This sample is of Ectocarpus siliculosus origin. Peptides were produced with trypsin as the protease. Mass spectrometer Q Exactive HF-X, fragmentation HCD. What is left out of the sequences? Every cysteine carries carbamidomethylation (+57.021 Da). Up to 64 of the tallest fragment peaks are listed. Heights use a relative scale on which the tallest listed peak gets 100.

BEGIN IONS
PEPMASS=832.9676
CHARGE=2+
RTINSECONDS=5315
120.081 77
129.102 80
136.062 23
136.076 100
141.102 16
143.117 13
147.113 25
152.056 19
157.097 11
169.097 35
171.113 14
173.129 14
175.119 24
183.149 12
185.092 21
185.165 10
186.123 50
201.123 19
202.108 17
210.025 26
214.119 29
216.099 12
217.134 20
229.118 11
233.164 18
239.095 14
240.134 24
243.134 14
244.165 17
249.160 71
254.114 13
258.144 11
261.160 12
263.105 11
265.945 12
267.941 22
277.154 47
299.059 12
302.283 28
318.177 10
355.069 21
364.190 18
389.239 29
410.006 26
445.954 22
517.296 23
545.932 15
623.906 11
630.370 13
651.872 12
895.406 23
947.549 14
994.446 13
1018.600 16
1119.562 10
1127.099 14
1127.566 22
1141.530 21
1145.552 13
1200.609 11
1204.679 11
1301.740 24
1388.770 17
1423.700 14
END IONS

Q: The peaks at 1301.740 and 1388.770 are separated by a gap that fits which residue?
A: The separation is 87.030, consistent with serine (S) at residue mass 87.032.

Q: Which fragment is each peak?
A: 389.239 is y3; 517.296 is y4; 630.370 is y5; 947.549 is y8; 1018.600 is y9; 1204.679 is y11; 1301.740 is y12; 1388.770 is y13; 277.154 is b2; 364.190 is b3; 243.134 is y2-H2O; 249.160 is a2; 240.134 is int. SVA-H2O; 258.144 is int. SVA; 120.081 is immonium F; 136.076 is immonium Y

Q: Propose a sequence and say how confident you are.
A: YLSPSVAGFLLQKEL
P(correct): 0.99

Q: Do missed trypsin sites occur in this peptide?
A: 1 found, after K13.